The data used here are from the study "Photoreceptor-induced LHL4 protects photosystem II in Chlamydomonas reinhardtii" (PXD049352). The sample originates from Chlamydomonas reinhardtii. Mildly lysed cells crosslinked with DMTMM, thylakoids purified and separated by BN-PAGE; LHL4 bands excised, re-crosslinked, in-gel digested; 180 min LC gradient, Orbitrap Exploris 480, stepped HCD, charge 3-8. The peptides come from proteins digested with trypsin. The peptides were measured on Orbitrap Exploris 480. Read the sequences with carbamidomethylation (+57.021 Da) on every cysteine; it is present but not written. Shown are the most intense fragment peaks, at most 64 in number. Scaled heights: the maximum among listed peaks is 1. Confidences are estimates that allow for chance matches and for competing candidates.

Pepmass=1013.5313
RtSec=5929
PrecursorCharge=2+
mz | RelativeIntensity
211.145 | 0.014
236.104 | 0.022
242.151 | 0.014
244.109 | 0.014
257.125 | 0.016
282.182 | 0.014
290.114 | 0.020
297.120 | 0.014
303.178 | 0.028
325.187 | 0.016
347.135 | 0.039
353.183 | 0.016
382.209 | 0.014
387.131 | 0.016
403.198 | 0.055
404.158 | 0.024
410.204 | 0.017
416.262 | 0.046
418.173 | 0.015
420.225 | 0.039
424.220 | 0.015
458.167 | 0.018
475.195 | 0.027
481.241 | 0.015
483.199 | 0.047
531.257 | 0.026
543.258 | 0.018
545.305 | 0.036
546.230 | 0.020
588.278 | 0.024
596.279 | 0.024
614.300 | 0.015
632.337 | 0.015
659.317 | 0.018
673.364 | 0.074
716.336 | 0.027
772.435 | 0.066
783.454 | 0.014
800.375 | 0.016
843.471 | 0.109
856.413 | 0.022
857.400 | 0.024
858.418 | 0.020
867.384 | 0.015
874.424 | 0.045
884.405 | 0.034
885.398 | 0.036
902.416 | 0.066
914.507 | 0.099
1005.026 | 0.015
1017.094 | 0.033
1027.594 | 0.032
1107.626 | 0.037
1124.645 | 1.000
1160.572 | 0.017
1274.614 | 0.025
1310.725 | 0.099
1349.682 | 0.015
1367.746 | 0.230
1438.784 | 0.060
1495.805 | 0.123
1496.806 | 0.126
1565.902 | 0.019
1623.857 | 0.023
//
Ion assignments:
m/z 303.178: y2 +QR
m/z 416.262: y3 +L
m/z 545.305: y4 +E
m/z 673.364: y5 +Q
m/z 772.435: y6 +V
m/z 843.471: y7 +A
m/z 914.507: y8 +A
m/z 1027.594: y9 +L
m/z 1124.645: y10 +P
m/z 1310.725: y11 +W
m/z 1367.746: y12 +G
m/z 1438.784: y13 +A
m/z 1495.805: y14 +G
m/z 1623.857: y15 +Q
m/z 403.198: b3 +LAW[+31.9898]
m/z 531.257: b4 +Q
m/z 588.278: b5 +G
m/z 659.317: b6 +A
m/z 716.336: b7 +G
m/z 902.416: b8 +W
m/z 1107.626: y10-NH3
m/z 884.405: b8-H2O
m/z 885.398: b8-NH3
m/z 874.424: a8
m/z 1005.026: parent-NH3++
m/z 211.145: internal PL
m/z 242.151: internal LQ
m/z 244.109: internal GW
m/z 257.125: internal QGA
m/z 282.182: internal PLA
m/z 290.114: internal AW[+31.9898]
m/z 347.135: internal W[+31.9898]Q
m/z 404.158: internal W[+31.9898]QG
m/z 418.173: internal AW[+31.9898]Q
m/z 475.195: internal AW[+31.9898]QG
m/z 1496.806: y14 M+1
Ranking:
#1 LAW[+31.9898]QGAGWPLAAVQELQR: 0.85
#2 other: 0.15
Modifications: dioxidation on W3; Formula: C92H140N26O26; Theoretical neutral mass: 2025.0432 Da; Precursor mass error: +2.4 ppm; Explained intensity: 83%; Source protein: Photosystem I reaction center subunit III, chloroplastic (PSAF, P12356); Location: 195-212; Taxon: Chlamydomonas reinhardtii